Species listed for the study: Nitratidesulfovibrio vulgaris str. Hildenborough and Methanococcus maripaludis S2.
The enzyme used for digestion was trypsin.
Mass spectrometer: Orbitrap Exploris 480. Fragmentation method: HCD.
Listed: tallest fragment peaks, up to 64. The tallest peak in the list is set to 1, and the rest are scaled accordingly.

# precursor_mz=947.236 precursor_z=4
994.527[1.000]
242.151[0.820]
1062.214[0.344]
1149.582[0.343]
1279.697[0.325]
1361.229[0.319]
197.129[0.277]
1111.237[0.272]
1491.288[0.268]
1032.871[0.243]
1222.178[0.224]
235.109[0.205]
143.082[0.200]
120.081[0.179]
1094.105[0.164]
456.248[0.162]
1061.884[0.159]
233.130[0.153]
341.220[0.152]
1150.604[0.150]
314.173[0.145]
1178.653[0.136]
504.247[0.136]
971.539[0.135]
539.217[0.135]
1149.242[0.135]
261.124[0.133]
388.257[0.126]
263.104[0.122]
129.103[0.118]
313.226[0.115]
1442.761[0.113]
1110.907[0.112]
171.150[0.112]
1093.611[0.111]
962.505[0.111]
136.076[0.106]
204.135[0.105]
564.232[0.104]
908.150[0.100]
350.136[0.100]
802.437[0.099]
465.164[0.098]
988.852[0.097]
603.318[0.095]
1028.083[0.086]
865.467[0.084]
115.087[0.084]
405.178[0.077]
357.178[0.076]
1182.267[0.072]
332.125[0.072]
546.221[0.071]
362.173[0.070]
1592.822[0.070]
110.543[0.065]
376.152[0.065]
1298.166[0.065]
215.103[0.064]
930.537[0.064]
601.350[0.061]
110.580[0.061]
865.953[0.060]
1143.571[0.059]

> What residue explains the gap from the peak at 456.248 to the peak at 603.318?
With a residue mass of 147.068, phenylalanine (F) matches the gap of 147.070.

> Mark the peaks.
y2 204.135
y4 388.257
y8 802.437
y9 930.537
y12²⁺ 601.350
y16²⁺ 865.467
y18²⁺ 971.539
y19²⁺ 1028.083
y20²⁺ 1093.611
y22²⁺ 1178.653
y23²⁺ 1222.178
y24²⁺ 1279.697
y25²⁺ 1361.229
y26²⁺ 1442.761
y27²⁺ 1491.288
y27³⁺ 994.527
y28³⁺ 1032.871
y29³⁺ 1061.884
y30³⁺ 1110.907
y31³⁺ 1149.242
y32³⁺ 1182.267
b2 143.082
b3 242.151
b4 341.220
b5 456.248
b6 603.318
y1-H2O 129.103
a2 115.087
a4 313.226
int(VD) 215.103
int(PY-CO) 233.130
int(FS) 235.109
int(PY) 261.124
int(DF) 263.104
int(VVD) 314.173
int(DFS-H2O) 332.125
int(DFS) 350.136
int(DLAG) 357.178
int(VDF) 362.173
int(DPY) 376.152
int(DFSD) 465.164
int(DPYY) 539.217
F immonium 120.081
Y immonium 136.076
y29³⁺+i 1062.214
y20²⁺+i 1094.105
y30³⁺+i 1111.237
y31³⁺+i 1149.582

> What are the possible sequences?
{"AAVVDFSDPYYDSGLMILVRENETGIKAVEDLAGK": "99%"}

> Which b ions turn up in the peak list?
b2, b3, b4, b5 and b6.

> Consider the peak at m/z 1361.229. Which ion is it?
m/z 1361.229 = y25²⁺; the last 25 residues (YDSGLMILVRENETGIKAVEDLAGK), charge 2+.

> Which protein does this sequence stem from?
Glutamine ABC transporter, periplasmic glutamine-binding protein (glnH, Q72FV6, Nitratidesulfovibrio vulgaris), residues 98 to 132.